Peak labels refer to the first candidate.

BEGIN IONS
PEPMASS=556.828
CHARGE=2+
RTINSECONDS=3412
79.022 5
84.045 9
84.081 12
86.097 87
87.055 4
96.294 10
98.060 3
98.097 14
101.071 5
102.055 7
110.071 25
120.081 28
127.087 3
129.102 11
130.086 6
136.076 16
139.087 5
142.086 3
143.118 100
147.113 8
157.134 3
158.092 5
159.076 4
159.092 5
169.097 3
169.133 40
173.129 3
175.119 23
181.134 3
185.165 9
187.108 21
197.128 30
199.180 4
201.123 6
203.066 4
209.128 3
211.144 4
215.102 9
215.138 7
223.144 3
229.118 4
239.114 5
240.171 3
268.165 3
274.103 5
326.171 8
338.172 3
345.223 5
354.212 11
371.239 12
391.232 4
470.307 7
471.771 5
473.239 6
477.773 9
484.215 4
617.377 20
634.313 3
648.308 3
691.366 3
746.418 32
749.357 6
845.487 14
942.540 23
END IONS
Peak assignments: y(1)+ (175.119), y(3)+ (371.239), y(4)+ (470.307), y(5)+ (617.377), y(6)+ (746.418), y(7)+ (845.487), y(8)+ (942.540), y(8)++ (471.771), b(2)+ (268.165), y(1)-NH3+ (158.092), y(3)-NH3+ (354.212), a(1)+ (143.118), a(2)+ (240.171), internal PV-CO (169.133), internal PV (197.128), internal VE-CO (201.123), internal VE (229.118), internal PVE (326.171), internal PVEF (473.239), imm E-H2O (84.045), imm L/I (86.097), imm E (102.055), imm F (120.081)
Sequences that fit:
1. [Carbamidomethyl]-LPVEFVPVR (prob. 85%)
PTMs: carbamidomethylation on the N-terminus; Chemical formula: C53H85N13O13; Intensity explained: 65%; Bonds covered: 7 of 8; Protein match: Phosphoenolpyruvate carboxylase (ppc, Q8X743); Location: 236-244; Stretches of unproven order: P7-V8

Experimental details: Material from Escherichia coli was analysed. Digestion was done with trypsin. Fragmentation by HCD; spectra measured on Q Exactive.